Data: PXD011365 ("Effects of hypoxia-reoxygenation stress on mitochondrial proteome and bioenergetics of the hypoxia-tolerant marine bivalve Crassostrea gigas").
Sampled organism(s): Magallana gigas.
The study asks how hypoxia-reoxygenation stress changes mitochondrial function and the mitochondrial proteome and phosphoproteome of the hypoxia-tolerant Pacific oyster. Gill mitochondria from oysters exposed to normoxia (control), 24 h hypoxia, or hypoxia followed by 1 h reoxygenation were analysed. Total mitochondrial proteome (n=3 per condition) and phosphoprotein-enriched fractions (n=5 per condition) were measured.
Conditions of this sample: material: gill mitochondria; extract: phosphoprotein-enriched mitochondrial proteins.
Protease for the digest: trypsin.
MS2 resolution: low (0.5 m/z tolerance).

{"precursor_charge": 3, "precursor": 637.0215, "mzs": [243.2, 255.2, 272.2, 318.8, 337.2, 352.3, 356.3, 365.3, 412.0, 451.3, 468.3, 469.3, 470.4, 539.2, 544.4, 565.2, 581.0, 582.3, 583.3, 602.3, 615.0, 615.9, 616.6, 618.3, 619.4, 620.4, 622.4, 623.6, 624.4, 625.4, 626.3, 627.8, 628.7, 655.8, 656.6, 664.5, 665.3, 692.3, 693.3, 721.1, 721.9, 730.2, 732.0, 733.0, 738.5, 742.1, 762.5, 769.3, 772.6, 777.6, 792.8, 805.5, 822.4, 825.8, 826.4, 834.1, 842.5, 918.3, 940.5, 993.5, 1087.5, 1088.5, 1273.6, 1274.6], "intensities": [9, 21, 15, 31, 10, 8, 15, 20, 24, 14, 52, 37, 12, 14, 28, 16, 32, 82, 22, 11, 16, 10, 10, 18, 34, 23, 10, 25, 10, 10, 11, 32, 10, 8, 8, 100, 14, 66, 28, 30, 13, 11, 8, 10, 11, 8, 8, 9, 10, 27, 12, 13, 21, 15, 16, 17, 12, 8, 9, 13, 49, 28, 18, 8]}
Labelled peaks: y2 272.2 | y4 468.3 | y5 539.2 | y6^2 318.8 | y7 822.4 | y11^2 664.5 | y12^2 721.1 | y13^2 777.6 | y14^2 834.1 | b2 243.2 | b5 582.3 | b7 826.4 | b8 940.5 | b9 1087.5 | b9^2 544.4 | b10 1273.6 | y6-H2O 618.3 | y6-NH3 619.4 | b4-H2O or y4-NH3 451.3 | b5 isotope 583.3 | b9 isotope 1088.5 | b10 isotope 1274.6
Best hit: NQILLPFNFWPAPVPR
Probability: 99%
Modifications: none
Elemental formula: C94H137N23O20
Share of listed intensity explained: 49%
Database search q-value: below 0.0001
Measured neutral mass: 1908.043 Da
Order not fixed by the main ion series: N1-Q2, P6-F7, P13-V14, P15-R16